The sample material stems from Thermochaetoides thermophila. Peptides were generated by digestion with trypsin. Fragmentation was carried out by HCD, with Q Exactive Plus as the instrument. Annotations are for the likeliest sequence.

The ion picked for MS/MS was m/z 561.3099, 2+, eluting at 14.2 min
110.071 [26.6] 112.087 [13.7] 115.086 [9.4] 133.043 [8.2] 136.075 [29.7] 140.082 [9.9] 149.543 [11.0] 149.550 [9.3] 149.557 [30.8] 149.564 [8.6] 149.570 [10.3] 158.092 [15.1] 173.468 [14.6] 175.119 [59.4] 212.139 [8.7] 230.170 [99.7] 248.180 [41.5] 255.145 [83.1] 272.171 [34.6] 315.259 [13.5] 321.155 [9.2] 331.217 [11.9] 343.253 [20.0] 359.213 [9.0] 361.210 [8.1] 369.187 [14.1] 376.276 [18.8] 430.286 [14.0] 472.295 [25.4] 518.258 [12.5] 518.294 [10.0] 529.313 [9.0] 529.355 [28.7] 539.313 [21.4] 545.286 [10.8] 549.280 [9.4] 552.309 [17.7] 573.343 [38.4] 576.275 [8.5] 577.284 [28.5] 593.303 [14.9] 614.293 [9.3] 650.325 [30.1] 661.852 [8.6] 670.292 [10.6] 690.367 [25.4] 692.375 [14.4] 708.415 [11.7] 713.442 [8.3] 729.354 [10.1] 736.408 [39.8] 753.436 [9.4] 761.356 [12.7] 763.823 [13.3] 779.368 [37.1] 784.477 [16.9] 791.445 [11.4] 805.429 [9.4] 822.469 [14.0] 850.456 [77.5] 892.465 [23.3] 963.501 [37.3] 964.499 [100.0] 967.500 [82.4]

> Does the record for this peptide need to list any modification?
Yes, it carries a TMT 6/10/11-plex tag on the N-terminus.

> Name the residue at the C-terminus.
It is arginine (R).

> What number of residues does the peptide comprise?
Peptide length = 7 residues.

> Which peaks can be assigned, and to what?
y1	175.119
y2	272.171
y4	549.280
y5	650.325
y6	779.368
b1	343.253
b2	472.295
b3	573.343
b4	736.408
b5	850.456
y1-NH3	158.092
y2-NH3	255.145
y3-NH3	369.187
y6-H2O	761.356
a1	315.259
a4	708.415
precursor-H2O^2	552.309
imm R-NH3	112.087
imm Y	136.075
whole tag	230.170

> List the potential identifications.
[+229.1629]-LETYNPR - 99%
Probably mixed in: [+229.1629]-TVVPSAYR (2+, m/z 561.33): b2 430.286, b3 529.355, y5 593.303, y6 692.375, b5 713.442, b6 784.477, y7 791.445